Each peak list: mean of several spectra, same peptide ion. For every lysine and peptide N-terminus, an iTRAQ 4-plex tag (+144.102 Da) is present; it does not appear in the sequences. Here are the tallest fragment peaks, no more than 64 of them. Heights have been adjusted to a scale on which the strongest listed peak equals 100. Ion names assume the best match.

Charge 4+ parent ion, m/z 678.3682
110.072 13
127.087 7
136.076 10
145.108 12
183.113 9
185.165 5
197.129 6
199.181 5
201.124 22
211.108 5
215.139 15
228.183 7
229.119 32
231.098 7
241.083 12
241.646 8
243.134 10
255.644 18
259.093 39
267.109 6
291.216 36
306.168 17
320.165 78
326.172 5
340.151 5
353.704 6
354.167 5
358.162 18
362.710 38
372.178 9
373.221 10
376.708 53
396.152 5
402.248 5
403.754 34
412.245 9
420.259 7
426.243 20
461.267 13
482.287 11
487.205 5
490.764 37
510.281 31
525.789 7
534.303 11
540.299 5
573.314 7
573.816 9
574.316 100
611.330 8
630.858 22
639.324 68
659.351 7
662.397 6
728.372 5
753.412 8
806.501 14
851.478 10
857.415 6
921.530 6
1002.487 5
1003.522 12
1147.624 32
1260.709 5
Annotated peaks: 291.22 = y1 +K, 420.26 = y2 +E, 534.30 = y3 +N, 806.50 = y4 +K, 403.75 = y4²⁺, 921.53 = y5 +D, 461.27 = y5²⁺, 525.79 = y6²⁺ +E, 1147.62 = y7 +P, 574.32 = y7²⁺, 1260.71 = y8 +L, 630.86 = y8²⁺, 373.22 = b2 +VE, 510.28 = b3 +H, 255.64 = b3²⁺, 639.32 = b4 +E, 320.17 = b4²⁺, 376.71 = b5²⁺ +I, 851.48 = b6 +V, 426.24 = b6²⁺, 490.76 = b7²⁺ +E, 540.30 = b8²⁺ +V, 402.25 = y2-H2O, 482.29 = a3, 611.33 = a4, 201.12 = internal VE-CO, 211.11 = internal VE-H2O, 215.14 = internal EI-CO, 229.12 = internal VE, 231.10 = internal EE-CO, 241.08 = internal EE-H2O, 243.13 = internal EI, 259.09 = internal EE, 267.11 = internal EH, 340.15 = internal EVE-H2O, 354.17 = internal EEI-H2O, 358.16 = internal EVE, 372.18 = internal EEI, 396.15 = internal EHE, 487.21 = internal EVEE, 728.37 = internal PEDKN, 857.42 = internal PEDKNE, 110.07 = H immonium, 145.11 = whole tag
Best candidate: VEHEIVEVEEILPEDKNEK
How sure: 99%
PTMs: only the fixed ones
Formula: C111[13C]9H196N27[15N]3O40
Residues the ladder does not order: V1-E2, E9-I11

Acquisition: In terms of species, the sample is from Plasmodium falciparum. Method used for fragmentation: HCD.